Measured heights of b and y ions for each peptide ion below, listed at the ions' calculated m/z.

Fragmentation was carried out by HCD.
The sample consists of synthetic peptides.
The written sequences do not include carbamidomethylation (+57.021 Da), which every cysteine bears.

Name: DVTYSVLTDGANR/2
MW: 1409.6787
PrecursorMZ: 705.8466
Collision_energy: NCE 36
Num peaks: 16
175.119 13 y1
215.103 44 b2
289.162 4 y2
316.150 29 b3
317.151 2 y6^2+
360.199 2 y3
417.220 100 y4
479.214 1 b4
532.247 19 y5
566.246 2 b5
633.295 49 y6
746.379 71 y7
845.448 31 y8
932.480 72 y9
1095.543 23 y10
1196.591 13 y11

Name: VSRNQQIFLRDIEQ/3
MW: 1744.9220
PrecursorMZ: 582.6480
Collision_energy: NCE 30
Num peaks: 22
147.076 66 y1
187.108 2 b2
276.119 3 y2
293.159 7 b5^2+
357.188 20 b6^2+
413.730 3 b7^2+
457.252 3 b4
487.264 2 b8^2+
585.310 8 b5
621.857 5 b10^2+
660.331 9 y5
679.370 42 b11^2+
713.369 29 b6
735.912 21 b12^2+
773.415 19 y6
780.418 3 y12^2+
800.434 100 b13^2+
823.934 7 y13^2+
826.453 10 b7
920.484 44 y7
973.521 2 b8
1033.568 10 y8

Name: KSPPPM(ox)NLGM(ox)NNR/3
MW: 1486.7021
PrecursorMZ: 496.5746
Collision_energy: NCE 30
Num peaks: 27
157.097 2 b3^2+
175.119 2 y1
216.134 11 b2
254.150 13 b5^2+
275.624 1 y4^2+
289.162 2 y2
304.134 3 y5^2+
313.187 8 b3
327.668 17 b6^2+
360.677 5 y6^2+
384.689 16 b7^2+
403.205 8 y3
410.240 23 b4
417.698 1 y7^2+
441.231 13 b8^2+
469.742 2 b9^2+
507.293 2 b5
539.742 8 y9^2+
543.260 27 b10^2+
550.240 9 y4
588.268 13 y10^2+
607.262 100 y5
636.795 14 y11^2+
654.328 10 b6
720.346 9 y6
768.371 22 b7
834.389 18 y7